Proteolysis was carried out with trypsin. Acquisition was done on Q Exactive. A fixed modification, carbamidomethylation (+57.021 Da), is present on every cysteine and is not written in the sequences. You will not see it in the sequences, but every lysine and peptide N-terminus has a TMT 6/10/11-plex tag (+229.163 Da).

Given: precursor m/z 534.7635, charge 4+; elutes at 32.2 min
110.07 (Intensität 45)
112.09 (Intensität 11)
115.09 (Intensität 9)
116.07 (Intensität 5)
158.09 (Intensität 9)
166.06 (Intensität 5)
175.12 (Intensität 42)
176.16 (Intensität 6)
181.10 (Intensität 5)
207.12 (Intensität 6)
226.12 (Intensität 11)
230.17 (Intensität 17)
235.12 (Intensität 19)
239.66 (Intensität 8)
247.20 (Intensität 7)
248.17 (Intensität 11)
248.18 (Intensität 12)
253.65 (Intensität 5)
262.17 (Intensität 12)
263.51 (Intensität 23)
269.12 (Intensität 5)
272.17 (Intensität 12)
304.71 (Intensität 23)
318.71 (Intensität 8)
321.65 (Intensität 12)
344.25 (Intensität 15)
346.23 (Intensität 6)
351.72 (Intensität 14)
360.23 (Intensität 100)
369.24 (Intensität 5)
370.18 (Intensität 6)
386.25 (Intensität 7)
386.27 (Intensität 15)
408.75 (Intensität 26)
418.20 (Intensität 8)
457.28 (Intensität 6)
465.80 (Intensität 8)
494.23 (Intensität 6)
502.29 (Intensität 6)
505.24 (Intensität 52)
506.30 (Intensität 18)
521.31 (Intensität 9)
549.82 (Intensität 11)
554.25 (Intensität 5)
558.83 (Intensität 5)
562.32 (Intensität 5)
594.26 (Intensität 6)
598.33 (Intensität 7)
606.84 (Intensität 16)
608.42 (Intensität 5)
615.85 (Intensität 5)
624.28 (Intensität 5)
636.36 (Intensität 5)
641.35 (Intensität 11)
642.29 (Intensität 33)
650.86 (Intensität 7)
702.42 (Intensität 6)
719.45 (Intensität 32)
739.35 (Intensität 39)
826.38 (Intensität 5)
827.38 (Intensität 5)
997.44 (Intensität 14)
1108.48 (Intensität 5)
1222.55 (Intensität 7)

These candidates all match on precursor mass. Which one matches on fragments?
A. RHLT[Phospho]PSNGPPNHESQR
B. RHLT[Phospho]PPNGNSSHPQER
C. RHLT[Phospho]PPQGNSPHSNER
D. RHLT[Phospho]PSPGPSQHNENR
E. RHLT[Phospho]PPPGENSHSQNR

C
Match counts for b and y ions: 5 for A, 5 for B, 13 for C, 6 for D and 5 for E.

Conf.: very high, 99%
Fragment matches: immonium H at 110.07, immonium R-NH3 at 112.09, y1-NH3 at 158.09, y1 at 175.12, PH-CO internal at 207.12, PQ internal at 226.12, cleaved tag at 230.17, PH internal at 235.12, b2-NH3²⁺ at 253.65, b2²⁺ at 262.17, b3²⁺ at 318.71, y5²⁺ at 321.65, b4-H3PO4²⁺ at 360.23, y6²⁺ at 370.18, b1 at 386.27, b5-H3PO4²⁺ at 408.75, y3 at 418.20, b6-H3PO4²⁺ at 457.28, PPQGN internal at 494.23, y4 at 505.24, b2-NH3 at 506.30, b7-H3PO4²⁺ at 521.31, b8-H3PO4²⁺ at 549.82, y10-H2O²⁺ at 554.25, b9-H3PO4²⁺ at 606.84, a3 at 608.42, y5-H2O at 624.28, y5 at 642.29, b4-H3PO4 at 719.45, y6 at 739.35, y7 at 826.38, y7 isotope at 827.38, y9 at 997.44, y10-NH3 at 1108.48, y11 at 1222.55